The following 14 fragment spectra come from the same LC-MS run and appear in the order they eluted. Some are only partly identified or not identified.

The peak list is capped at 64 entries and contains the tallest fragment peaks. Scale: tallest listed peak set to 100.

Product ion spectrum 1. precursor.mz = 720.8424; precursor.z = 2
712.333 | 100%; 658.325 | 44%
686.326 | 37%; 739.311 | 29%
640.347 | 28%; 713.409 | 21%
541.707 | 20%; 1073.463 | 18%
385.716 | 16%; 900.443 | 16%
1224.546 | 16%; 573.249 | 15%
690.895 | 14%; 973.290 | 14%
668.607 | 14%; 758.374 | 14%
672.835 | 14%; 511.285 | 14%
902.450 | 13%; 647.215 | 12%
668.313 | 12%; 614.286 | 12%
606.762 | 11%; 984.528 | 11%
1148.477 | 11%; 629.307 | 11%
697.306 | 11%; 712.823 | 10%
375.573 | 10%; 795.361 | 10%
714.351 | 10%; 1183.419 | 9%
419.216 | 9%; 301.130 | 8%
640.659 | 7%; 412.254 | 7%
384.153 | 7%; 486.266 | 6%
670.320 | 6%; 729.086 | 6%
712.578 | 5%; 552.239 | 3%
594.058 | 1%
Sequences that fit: unidentified

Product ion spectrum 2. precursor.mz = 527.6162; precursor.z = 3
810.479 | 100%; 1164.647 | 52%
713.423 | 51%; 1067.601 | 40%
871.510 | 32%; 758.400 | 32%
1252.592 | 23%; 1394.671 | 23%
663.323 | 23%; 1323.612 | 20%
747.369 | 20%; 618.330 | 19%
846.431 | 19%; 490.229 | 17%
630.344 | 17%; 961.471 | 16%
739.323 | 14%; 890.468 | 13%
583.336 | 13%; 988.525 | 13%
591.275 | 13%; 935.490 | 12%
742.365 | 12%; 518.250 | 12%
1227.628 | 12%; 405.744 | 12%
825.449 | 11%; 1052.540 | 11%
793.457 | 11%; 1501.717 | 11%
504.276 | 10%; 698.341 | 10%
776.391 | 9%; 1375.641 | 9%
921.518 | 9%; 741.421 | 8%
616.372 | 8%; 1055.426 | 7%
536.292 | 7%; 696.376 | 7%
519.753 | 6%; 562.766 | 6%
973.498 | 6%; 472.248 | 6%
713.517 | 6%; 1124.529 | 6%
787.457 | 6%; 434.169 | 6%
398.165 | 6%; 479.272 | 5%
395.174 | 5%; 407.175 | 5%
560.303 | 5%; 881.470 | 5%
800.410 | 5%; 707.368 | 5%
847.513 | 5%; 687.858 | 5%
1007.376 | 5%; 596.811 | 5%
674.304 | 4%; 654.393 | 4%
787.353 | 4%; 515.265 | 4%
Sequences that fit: unidentified
Seems to contain ions of: ALAAAGYDVEKNNSR, charge 3, m/z 526.93; its peaks: 618.33 is y5+; 747.37 is y6+; 961.47 is y8+; 1124.53 is y9+; 1252.59 is y11+; 1394.67 is y13+

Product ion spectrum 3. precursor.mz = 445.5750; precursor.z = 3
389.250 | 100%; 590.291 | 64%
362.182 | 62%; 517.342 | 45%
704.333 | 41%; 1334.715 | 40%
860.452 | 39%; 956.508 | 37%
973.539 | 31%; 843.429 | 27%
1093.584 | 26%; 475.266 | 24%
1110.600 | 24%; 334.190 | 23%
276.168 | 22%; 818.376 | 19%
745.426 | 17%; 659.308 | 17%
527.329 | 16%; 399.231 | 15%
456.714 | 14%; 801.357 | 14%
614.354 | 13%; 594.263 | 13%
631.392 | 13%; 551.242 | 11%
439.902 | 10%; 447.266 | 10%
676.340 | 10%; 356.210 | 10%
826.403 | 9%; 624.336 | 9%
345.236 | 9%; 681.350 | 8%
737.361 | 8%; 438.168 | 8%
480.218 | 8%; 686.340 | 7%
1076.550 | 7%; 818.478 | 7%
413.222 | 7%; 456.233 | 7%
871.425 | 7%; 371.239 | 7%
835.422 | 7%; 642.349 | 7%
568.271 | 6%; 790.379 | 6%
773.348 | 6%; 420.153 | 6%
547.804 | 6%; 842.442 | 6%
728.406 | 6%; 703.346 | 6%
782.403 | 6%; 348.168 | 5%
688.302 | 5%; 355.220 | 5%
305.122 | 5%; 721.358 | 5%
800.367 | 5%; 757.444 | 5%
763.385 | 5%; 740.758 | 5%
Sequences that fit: no reliable match

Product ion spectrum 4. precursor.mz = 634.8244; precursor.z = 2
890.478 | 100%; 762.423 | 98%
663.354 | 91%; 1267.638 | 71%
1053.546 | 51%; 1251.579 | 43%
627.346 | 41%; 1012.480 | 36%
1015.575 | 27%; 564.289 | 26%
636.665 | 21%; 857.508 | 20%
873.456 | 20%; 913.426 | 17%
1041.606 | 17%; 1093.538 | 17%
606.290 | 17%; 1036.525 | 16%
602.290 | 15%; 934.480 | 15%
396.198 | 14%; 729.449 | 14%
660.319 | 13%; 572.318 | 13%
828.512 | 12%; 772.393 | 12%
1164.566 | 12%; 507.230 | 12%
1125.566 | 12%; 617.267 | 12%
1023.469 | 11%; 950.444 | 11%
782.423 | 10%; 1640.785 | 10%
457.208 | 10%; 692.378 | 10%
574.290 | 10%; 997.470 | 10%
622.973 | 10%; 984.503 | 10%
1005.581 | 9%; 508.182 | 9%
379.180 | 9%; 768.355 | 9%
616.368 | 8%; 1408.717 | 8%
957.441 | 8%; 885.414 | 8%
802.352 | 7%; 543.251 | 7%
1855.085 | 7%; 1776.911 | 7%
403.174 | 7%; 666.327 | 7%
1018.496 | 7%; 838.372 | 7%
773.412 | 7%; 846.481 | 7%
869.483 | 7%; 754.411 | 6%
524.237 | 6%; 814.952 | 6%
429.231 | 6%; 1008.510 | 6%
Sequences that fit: unassigned

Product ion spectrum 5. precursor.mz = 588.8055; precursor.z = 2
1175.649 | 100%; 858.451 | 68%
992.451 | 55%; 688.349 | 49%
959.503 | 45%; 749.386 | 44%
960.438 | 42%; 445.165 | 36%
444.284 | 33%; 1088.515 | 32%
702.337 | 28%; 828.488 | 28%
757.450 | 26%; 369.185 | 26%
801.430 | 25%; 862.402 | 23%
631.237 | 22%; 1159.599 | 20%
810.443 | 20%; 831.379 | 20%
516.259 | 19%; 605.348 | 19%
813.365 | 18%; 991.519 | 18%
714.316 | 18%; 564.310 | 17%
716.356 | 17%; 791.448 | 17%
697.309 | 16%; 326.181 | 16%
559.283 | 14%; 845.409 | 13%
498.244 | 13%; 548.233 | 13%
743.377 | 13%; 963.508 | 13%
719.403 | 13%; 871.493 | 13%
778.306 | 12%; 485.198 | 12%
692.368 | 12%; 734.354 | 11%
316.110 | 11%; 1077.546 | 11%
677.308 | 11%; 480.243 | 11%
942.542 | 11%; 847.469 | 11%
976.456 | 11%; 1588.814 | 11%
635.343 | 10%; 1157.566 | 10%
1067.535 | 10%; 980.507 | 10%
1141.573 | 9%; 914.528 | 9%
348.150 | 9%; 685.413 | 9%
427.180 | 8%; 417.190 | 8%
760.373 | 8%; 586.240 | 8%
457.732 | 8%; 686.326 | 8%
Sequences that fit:
  VDNVNAFIER, more likely than not, 75%
Peak annotations: 749.39 is y6+; 564.31 is y4+; 1077.55 is y9+; 635.34 is y5+; 760.37 is b7+
Another precursor seems to contribute: AFTGIEDPVTK, charge 2, m/z 589.31; its peaks: 688.35 is y6+; 801.43 is y7+; 831.38 is b8+; 858.45 is y8+; 959.50 is y9+

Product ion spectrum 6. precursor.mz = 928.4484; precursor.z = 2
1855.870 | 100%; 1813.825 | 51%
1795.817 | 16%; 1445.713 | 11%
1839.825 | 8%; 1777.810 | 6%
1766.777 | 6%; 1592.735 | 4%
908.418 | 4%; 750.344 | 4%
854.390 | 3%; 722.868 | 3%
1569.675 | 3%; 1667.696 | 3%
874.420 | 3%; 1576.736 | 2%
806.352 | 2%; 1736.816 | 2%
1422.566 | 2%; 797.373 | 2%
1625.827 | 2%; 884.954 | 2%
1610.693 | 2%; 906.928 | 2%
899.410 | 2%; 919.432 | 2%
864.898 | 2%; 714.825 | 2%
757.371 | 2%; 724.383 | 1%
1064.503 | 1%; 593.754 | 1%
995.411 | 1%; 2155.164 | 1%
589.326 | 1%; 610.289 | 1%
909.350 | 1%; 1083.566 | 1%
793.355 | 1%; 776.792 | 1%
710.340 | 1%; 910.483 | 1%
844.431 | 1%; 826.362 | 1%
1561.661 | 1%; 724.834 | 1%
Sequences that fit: no reliable match

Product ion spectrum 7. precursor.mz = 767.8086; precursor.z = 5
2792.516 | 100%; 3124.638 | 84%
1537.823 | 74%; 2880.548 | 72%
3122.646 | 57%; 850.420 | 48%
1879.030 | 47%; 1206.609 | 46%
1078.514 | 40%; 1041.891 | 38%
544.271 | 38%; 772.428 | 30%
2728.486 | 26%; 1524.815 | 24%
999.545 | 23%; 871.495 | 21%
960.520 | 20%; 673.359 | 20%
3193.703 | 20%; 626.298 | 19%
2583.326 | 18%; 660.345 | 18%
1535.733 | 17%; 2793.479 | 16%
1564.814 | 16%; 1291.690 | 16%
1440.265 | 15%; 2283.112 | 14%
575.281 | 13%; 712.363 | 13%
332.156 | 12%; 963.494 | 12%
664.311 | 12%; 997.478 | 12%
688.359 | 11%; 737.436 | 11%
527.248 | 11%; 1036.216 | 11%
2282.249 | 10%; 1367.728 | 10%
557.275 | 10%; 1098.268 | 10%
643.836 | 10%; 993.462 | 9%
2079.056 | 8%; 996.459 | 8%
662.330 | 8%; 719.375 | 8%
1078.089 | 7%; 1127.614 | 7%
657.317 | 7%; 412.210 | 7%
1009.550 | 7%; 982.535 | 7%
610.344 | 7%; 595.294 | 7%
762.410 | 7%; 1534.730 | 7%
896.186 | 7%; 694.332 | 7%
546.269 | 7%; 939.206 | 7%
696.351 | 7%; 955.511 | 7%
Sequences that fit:
  TQSLNPAPFSPLTAQQM(ox)KPEKPSTLQRPQETVIR, about even, 60%
Peak annotations: 2792.52 is y24+; 1879.03 is y16+; 1041.89 is y27+++; 544.27 is b5+; 960.52 is y25+++; 1291.69 is y22++; 1440.27 is y25++; 712.36 is b7+; 527.25 is b5-NH3+; 2282.25 is y19+; 1009.55 is y26+++
Another precursor seems to contribute: ELYQQVVAQADLR, charge 2, m/z 766.91; its peaks: 673.36 is y6+; 772.43 is y7+; 871.50 is y8+; 1127.61 is y10+

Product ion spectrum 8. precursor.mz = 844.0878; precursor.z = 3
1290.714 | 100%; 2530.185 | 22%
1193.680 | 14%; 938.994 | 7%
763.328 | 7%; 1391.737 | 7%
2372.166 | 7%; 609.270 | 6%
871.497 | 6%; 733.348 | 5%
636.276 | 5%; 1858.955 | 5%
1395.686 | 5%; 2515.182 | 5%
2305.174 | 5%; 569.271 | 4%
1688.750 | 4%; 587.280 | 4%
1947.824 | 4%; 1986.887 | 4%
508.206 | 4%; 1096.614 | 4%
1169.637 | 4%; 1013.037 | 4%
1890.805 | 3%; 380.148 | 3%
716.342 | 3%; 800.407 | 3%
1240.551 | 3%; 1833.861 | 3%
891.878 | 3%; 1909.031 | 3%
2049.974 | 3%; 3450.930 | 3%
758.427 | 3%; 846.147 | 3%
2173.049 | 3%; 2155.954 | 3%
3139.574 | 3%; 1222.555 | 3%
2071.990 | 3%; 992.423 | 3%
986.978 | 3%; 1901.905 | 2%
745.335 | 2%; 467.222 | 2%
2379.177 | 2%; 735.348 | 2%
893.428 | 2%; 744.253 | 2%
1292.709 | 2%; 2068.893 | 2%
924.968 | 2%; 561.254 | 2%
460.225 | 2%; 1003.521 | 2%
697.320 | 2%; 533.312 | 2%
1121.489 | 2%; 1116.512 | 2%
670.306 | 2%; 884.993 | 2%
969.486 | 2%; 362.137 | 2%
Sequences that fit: no peptide assigned

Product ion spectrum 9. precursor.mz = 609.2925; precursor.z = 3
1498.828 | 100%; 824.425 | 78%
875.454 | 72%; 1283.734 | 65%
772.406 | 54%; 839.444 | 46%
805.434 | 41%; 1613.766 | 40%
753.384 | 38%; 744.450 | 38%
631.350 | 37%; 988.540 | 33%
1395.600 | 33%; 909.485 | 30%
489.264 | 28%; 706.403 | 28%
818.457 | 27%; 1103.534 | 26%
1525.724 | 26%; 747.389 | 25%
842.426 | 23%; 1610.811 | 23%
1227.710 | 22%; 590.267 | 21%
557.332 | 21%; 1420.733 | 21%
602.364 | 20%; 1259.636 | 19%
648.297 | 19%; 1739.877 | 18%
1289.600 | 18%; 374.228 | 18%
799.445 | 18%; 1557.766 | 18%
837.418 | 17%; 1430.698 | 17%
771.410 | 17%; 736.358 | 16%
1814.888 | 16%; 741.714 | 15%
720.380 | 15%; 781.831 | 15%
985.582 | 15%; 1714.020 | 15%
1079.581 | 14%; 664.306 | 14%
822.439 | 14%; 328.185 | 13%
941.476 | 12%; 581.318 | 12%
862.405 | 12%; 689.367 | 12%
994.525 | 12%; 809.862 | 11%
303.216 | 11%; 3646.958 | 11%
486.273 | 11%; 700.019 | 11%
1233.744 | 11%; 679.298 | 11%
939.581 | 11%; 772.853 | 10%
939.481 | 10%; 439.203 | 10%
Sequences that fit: no peptide assigned

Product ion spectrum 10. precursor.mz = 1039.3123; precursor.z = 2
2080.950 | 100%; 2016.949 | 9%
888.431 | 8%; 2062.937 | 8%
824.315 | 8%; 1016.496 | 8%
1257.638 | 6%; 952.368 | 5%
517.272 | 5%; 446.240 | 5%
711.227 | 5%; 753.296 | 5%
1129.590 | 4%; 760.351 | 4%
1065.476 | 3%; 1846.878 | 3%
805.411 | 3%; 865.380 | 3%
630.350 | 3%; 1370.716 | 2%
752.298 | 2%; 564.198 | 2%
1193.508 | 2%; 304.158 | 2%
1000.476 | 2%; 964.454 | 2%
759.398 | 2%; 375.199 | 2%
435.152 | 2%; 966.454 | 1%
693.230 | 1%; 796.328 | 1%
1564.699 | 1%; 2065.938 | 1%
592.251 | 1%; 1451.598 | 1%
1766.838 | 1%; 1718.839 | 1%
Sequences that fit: no reliable match

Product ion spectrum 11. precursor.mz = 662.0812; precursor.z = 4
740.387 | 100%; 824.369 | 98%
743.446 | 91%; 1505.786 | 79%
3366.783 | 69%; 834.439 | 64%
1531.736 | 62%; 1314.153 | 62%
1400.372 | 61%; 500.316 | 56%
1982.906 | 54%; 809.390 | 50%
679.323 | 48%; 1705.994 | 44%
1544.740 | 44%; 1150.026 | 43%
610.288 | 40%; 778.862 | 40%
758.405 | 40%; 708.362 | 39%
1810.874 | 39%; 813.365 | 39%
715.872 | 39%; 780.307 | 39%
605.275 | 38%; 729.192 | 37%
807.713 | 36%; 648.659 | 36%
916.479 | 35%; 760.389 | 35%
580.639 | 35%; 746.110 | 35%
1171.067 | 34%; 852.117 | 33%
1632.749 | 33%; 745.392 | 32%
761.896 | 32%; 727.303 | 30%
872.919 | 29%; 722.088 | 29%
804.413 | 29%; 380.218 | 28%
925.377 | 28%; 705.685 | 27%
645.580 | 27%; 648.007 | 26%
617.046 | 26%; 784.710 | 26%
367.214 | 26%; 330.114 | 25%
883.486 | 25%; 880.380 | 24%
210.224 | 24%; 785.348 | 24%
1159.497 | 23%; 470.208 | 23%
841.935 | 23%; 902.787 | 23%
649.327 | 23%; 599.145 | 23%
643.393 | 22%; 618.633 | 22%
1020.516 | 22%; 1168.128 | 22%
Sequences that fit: no reliable match

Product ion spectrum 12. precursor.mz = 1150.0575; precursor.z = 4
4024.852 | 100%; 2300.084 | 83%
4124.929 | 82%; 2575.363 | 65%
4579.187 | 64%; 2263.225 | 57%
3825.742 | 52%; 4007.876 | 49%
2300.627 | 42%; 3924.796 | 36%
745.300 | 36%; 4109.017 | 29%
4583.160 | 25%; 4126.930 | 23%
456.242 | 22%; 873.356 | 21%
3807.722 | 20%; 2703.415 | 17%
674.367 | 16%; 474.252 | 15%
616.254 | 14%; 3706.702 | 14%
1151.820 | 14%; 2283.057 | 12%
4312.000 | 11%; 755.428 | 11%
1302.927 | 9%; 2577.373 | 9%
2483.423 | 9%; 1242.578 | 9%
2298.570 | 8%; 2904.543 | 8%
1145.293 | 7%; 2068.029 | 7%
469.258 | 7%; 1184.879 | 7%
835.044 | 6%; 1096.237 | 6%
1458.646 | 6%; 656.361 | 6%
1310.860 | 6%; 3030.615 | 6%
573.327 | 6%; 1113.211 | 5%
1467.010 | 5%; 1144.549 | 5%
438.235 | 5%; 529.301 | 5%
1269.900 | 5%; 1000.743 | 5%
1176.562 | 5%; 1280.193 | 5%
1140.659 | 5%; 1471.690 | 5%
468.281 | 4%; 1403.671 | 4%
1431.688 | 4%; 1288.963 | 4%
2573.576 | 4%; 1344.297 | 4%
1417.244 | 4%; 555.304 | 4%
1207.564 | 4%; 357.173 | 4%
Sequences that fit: not identified

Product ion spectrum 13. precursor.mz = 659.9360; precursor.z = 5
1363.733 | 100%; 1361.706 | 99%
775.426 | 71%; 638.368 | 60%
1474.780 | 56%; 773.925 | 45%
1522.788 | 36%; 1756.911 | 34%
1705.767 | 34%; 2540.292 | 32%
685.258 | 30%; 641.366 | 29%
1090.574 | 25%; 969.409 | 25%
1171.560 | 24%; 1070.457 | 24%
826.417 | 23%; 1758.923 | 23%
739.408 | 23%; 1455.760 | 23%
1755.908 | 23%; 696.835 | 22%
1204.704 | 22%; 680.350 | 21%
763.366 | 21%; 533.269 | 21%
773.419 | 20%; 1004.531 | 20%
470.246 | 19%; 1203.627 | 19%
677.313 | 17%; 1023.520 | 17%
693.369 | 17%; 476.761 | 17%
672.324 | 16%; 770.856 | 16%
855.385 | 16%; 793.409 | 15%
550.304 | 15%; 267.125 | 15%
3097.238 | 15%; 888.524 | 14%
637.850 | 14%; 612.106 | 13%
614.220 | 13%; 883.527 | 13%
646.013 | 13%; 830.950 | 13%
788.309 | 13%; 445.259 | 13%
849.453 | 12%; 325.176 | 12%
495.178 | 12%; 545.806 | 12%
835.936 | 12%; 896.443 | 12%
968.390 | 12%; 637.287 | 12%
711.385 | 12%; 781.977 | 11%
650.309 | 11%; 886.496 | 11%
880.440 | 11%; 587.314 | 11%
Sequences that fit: no peptide assigned

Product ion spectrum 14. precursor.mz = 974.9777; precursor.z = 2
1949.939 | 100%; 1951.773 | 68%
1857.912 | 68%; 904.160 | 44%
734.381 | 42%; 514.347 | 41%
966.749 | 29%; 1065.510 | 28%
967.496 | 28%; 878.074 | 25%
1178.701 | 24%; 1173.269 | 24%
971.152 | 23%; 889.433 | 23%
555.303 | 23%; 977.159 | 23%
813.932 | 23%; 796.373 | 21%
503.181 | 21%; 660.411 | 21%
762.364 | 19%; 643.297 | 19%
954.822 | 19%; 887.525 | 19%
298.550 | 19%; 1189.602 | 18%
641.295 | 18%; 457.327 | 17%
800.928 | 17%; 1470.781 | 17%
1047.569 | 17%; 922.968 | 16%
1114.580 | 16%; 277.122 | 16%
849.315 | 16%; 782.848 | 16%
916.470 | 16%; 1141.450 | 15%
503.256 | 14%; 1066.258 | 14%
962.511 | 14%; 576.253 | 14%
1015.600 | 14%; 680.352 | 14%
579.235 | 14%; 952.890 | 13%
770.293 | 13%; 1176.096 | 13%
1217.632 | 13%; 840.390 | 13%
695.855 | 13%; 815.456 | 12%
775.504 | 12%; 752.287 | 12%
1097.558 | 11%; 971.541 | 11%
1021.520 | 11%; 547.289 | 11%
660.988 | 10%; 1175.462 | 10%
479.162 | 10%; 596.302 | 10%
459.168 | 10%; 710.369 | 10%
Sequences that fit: no confident match

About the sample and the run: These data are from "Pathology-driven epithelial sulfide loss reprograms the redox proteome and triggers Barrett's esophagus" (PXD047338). The sample derives from Homo sapiens. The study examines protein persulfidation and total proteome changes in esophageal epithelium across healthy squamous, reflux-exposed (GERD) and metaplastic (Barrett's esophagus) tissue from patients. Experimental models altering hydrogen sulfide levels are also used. The sample: material: esophageal biopsy. For digestion, trypsin was used. Instrument used: timsTOF Pro 2.